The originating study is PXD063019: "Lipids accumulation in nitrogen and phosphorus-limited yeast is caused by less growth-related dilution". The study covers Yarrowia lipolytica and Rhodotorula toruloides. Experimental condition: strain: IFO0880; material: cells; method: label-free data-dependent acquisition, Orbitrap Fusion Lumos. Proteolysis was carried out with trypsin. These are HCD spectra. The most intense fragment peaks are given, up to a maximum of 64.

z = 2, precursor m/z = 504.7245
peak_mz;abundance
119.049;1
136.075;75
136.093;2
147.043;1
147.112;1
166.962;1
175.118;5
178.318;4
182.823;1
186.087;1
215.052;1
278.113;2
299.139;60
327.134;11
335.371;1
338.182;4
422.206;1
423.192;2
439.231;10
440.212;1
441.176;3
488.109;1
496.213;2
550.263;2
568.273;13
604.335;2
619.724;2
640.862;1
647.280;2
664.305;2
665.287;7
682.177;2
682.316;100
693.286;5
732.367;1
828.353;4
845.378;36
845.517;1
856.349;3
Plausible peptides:
- YYNETYR [very high, 99%]
Molecular formula: C46H61N11O15 | Explained intensity: 91% | Cleavages seen: 6 of 6 | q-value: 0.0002 | Observed mass: 1007.434 Da | Residues whose order the peaks leave open: none
Peak labels: y5 = 682.316; immonium Y = 136.075; a2 = 299.139; y6 = 845.378; y4 = 568.273; b2 = 327.134; y3 = 439.231; y5-17 = 665.287; y1 = 175.118; y6-17 = 828.353; y2 = 338.182; b3 = 441.176; y5-18 = 664.305; parent-17(2+) = 496.213; y6(2+) = 423.192; int YN = 278.113; y4-18 = 550.263; y3-17 = 422.206